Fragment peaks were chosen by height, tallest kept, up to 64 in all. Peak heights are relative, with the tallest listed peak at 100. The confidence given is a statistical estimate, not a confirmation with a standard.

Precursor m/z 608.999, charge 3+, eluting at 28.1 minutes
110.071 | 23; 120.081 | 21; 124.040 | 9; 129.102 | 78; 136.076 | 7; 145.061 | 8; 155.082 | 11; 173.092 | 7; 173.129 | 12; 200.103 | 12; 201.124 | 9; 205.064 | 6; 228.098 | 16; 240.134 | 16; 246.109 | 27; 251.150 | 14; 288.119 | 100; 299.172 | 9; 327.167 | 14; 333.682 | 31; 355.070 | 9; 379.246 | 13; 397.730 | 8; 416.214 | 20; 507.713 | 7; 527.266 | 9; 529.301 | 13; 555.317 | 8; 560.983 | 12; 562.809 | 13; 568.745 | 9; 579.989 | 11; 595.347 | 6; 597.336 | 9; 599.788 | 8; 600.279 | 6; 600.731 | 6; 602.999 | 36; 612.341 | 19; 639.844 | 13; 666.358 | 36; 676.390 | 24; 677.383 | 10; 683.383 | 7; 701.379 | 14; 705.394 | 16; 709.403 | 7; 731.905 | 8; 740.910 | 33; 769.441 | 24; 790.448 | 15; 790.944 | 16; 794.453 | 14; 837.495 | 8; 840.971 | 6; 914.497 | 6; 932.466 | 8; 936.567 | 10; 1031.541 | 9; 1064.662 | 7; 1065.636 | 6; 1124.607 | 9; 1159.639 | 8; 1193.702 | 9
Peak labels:
m/z 288.119: y(3)
m/z 416.214: y(4)
m/z 529.301: y(5)
m/z 666.358: y(6)
m/z 333.682: y(6)^2
m/z 794.453: y(7)
m/z 397.730: y(7)^2
m/z 1124.607: y(11)
m/z 562.809: y(11)^2
m/z 612.341: y(12)^2
m/z 676.390: y(13)^2
m/z 740.910: y(14)^2
m/z 790.448: y(15)^2
m/z 840.971: y(16)^2
m/z 560.983: y(16)^3
m/z 579.989: y(17)^3
m/z 145.061: b(2)
m/z 246.109: b(3)
m/z 701.379: b(7)
m/z 932.466: b(10)
m/z 1031.541: b(11)
m/z 1159.639: b(12)
m/z 705.394: b(14)^2
m/z 769.441: b(15)^2
m/z 731.905: y(14)-H2O^2
m/z 228.098: b(3)-H2O
m/z 327.167: b(4)-H2O
m/z 639.844: b(13)-H2O^2
m/z 602.999: precursor-H2O^3
m/z 155.082: int PG
m/z 173.129: int TV-CO
m/z 201.124: int TV
m/z 251.150: int HL
m/z 379.246: int KHL
m/z 110.071: imm(H)
m/z 790.944: y(15)^2 13C
Rank 1: SGTVEKVGSSVKHLKPGD
Assignment confidence: secure, 99%
Modifications: none
Formula: C78H133N23O27
Share of listed intensity explained: 68%
Backbone bonds with an ion: 13 of 17
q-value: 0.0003
From protein: Sorbitol dehydrogenase (SORD, Q00796)
Location: 73-90
Neutral mass: 1823.975 Da
Order not shown by the fragments: G8-S10, P16-D18

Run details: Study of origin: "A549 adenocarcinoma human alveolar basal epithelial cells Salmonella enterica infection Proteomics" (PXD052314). The study covers Escherichia coli and Homo sapiens. Conditions of this sample: strain: A549; material: cells. These are peptides measured without any protease digest. Fragmentation: HCD; instrument: Orbitrap Exploris 480.